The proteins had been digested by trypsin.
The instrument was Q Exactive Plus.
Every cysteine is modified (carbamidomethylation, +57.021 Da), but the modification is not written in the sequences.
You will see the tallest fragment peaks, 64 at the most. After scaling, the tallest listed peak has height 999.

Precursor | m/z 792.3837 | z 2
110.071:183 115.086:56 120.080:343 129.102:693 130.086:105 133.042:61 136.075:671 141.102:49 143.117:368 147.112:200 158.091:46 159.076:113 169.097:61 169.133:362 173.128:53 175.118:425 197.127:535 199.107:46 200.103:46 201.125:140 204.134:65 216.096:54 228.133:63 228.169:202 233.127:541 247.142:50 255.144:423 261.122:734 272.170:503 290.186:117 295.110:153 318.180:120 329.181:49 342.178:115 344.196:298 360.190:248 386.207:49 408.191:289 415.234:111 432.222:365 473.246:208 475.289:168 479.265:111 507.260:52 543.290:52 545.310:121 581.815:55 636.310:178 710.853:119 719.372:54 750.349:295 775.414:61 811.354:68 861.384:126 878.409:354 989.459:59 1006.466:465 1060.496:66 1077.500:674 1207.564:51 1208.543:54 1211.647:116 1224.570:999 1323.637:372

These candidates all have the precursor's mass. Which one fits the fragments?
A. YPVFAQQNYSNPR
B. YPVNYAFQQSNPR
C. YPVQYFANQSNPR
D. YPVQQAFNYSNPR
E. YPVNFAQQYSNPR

Candidate A: YPVFAQQNYSNPR. b and y ions matched: 14 for A, 9 for B, 9 for C, 11 for D and 10 for E.

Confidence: almost certain
Marked peaks: 175.118: y1 +R, 272.170: y2 +P, 473.246: y4 +SN, 636.310: y5 +Y, 750.349: y6 +N, 878.409: y7 +Q, 1006.466: y8 +Q, 1077.500: y9 +A, 1224.570: y10 +F, 1323.637: y11 +V, 710.853: y12(2+) +P, 261.122: b2 +YP, 360.190: b3 +V, 507.260: b4 +F, 158.091: y1-NH3, 255.144: y2-NH3, 861.384: y7-NH3, 342.178: b3-H2O, 233.127: a2, 479.265: a4, 169.133: internal PV-CO, 197.127: internal PV, 200.103: internal AQ, 247.142: internal VF, 318.180: internal VFA, 344.196: internal PVF, 415.234: internal PVFA, 543.290: internal PVFAQ, 120.080: Imm-F, 136.075: Imm-Y